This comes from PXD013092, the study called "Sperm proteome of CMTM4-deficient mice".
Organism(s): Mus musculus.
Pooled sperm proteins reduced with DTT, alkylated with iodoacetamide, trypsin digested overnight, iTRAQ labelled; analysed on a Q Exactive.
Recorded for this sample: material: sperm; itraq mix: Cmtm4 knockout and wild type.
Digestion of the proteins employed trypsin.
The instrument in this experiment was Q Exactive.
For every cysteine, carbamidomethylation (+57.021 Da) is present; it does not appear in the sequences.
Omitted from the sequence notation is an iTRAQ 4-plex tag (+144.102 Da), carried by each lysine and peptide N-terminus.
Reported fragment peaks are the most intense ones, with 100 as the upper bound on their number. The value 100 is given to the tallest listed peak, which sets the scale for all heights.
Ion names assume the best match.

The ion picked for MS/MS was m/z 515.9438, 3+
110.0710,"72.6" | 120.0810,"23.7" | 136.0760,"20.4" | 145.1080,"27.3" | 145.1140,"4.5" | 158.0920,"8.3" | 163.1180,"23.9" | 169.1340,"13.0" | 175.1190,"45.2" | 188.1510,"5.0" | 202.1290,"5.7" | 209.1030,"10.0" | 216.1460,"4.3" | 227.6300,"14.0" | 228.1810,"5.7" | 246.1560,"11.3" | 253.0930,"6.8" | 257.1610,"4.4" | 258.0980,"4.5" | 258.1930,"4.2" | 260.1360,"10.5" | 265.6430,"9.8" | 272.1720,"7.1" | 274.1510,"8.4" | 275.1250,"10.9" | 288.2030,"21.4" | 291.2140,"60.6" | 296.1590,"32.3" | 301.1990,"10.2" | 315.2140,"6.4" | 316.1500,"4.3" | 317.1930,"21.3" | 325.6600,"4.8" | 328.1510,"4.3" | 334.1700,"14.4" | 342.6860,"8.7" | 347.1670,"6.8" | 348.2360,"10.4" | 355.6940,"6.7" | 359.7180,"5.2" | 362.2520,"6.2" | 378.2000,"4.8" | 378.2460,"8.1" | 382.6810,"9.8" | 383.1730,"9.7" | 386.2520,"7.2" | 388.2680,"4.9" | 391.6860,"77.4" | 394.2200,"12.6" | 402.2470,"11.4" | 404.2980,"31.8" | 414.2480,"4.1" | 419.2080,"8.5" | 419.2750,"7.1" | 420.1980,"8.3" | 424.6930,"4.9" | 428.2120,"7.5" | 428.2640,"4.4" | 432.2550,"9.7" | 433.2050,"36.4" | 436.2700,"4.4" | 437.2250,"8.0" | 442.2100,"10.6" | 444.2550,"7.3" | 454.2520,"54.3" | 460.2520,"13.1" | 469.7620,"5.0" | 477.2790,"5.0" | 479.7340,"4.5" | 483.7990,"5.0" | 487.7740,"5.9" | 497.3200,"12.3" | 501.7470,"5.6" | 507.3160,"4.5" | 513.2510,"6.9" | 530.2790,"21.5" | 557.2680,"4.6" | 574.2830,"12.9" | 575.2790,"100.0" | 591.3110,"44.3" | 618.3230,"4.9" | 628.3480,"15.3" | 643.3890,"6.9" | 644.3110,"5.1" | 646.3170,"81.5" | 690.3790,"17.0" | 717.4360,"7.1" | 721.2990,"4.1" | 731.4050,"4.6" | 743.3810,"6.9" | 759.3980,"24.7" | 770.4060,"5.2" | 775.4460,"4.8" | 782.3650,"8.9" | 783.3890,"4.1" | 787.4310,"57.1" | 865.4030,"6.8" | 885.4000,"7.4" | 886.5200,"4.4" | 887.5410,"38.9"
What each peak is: H immonium 110.0710, intact tag 145.1080, y1-NH3 158.0920, y1 175.1190, int HA 209.1030, y4++ 227.6300, y2 246.1560, b1 260.1360, int HH 275.1250, y5++ 296.1590, int SLD 316.1500, y3 317.1930, b2 347.1670, y7++ 394.2200, a3 432.2550, y4-NH3 437.2250, y4 454.2520, b3 460.2520, b4-H2O 557.2680, y5-NH3 574.2830, b4 575.2790, y5 591.3110, a5 618.3230, b5 646.3170, y6 690.3790, a6 731.4050, b6 759.3980, y7-NH3 770.4060, y7 787.4310
Plausible peptides: {"DSLDALPVHHAAR": "99%"}
Intensity explained: 48%
Cleavages seen: 12 of 12
Protein match: Espin (Espn, Q9ET47)
Location: 33-45
Order not shown by the fragments: none